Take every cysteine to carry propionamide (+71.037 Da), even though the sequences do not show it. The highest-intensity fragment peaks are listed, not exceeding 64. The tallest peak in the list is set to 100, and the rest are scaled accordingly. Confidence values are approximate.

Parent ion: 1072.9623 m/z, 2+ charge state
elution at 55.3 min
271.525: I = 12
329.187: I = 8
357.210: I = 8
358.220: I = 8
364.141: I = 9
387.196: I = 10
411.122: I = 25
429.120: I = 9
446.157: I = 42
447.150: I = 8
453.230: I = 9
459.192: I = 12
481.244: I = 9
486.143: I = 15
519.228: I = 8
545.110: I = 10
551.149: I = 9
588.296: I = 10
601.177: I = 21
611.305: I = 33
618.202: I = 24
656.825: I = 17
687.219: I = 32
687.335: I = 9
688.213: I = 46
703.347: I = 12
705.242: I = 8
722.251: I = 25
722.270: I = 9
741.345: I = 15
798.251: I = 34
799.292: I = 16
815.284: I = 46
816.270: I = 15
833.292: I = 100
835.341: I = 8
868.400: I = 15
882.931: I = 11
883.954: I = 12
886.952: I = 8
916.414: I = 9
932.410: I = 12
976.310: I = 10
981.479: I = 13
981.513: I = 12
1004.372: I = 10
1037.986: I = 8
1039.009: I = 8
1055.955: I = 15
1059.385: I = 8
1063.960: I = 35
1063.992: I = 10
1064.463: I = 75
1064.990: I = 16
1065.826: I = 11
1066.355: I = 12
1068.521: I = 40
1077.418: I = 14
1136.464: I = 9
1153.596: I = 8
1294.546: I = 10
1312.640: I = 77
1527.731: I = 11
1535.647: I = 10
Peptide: QDSDGDSQPFSLQETYEAK
Match probability: 90%
Calculated mass: 2143.9182 Da; Intensity explained: 59%; Backbone bonds with an ion: 8 of 18; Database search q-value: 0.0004; Protein: Septin-8 (SEPTIN8, Q92599); Residues: 311-329; Taxon: Homo sapiens; Precursor neutral mass: 2143.910 Da; Order not shown by the fragments: Q1-D4, G5-D6, P9-F10, Q13-E14, T15-K19
Interpreted peaks: 611.305 -> y_5 | 868.400 -> y_7 | 981.479 -> y_8 | 1068.521 -> y_9 | 1312.640 -> y_11 | 656.825 -> y_11^2 | 1527.731 -> y_13 | 446.157 -> b_4 | 618.202 -> b_6 | 705.242 -> b_7 | 833.292 -> b_8 | 1077.418 -> b_10 | 329.187 -> y_3-H2O | 429.120 -> b_4-NH3 | 486.143 -> b_5-NH3 | 601.177 -> b_6-NH3 | 687.219 -> b_7-H2O | 688.213 -> b_7-NH3 | 815.284 -> b_8-H2O | 816.270 -> b_8-NH3 | 1063.960 -> prec-H2O^2 | 1064.463 -> prec-NH3^2

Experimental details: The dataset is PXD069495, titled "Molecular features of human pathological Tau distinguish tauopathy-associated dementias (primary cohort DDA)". organism=Homo sapiens. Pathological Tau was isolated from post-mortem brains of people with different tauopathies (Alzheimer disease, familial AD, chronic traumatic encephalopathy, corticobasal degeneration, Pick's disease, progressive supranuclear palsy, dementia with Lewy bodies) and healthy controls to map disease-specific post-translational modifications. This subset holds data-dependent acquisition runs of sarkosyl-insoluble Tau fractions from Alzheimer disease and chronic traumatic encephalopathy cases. Sample details: material: cerebral cortex; clinical group: Alzheimer disease; extract: sarkosyl-insoluble fraction. The protease here was trypsin. Note that the instrument was timsTOF Pro.